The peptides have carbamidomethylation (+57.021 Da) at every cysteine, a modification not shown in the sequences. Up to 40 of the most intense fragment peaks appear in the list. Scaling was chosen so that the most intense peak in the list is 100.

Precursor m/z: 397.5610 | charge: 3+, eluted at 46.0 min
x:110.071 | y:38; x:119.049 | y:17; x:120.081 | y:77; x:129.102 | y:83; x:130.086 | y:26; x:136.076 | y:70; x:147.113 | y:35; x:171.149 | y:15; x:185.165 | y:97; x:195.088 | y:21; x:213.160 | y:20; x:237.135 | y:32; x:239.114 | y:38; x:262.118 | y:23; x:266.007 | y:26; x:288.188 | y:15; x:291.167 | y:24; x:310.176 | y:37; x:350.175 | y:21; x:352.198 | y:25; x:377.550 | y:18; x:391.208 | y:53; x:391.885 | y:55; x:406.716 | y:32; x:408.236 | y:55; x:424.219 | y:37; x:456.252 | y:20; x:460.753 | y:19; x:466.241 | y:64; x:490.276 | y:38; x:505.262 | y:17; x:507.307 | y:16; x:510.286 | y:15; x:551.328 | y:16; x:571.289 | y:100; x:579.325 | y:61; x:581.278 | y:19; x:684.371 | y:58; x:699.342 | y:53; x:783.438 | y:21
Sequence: [Carbamyl]-KVHVIFNYK, 99%
PTMs: carbamylation on the N-terminus | Elemental formula: C57H87N15O13 | Intensity explained: 67% | Protein's organism: Homo sapiens
Fragment matches: imm H (110.07); imm F (120.08); y1-H2O (129.10); y1-NH3 (130.09); imm Y (136.08); y1 (147.11); internal-VI-CO (185.17); internal-VI (213.16); internal-VH (237.14); internal-FN (262.12); y2 (310.18); b3-NH3 (391.21); precursor-NH3+++ (391.89); b3 (408.24); y3 (424.22); y7++ (460.75); b4-NH3 (490.28); b4 (507.31); y8++ (510.29); y4 (571.29); y5 (684.37); y6 (783.44)

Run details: The sample comes from Homo sapiens. Experimental condition: strain: Jurkat; extract: K-GG peptide immunoprecipitation; method: SILAC triple labelling (light/medium/heavy), basic reversed-phase fractionation; fraction: basic reversed-phase fraction 7. Cleaved with trypsin. Method used for fragmentation: HCD.